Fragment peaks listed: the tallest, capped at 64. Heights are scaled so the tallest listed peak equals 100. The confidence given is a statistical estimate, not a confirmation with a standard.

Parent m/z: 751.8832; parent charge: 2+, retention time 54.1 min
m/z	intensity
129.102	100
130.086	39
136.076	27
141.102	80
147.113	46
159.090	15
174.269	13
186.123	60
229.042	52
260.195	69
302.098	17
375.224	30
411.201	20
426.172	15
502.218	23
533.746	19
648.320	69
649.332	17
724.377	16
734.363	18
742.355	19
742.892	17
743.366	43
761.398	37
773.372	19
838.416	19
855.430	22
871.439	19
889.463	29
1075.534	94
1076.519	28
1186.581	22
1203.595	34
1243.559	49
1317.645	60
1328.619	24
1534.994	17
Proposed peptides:
1. [+57.0215]-KNQWQLSADDLK: tentative, 45%
2. K[+57.0215]NQWQLSADDLK: tentative, 40%
Too few site-determining ions to place the modification firmly.
Neutral mass: 1501.752 Da
Peaks accounted for for the first candidate:
147.113	y1
260.195	y2
375.224	y3
648.320	y6
761.398	y7
889.463	y8
1075.534	y9
1203.595	y10
1317.645	y11
186.123	b1
742.355	b5
1243.559	b10
129.102	y1-H2O
130.086	y1-NH3
871.439	y8-H2O
1186.581	y10-NH3
411.201	b3-NH3
838.416	b6-NH3
742.892	prec-H2O^2
743.366	prec-NH3^2
302.098	internal-ADD
159.090	imm(W)

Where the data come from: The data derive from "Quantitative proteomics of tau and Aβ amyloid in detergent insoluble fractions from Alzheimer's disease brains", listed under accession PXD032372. In terms of species, the sample is from Homo sapiens. Experimental condition: material: frontal cortex; clinical group: Alzheimer's disease. The proteins were cleaved with Lys-N. Spectra from Orbitrap Eclipse, fragmentation method HCD.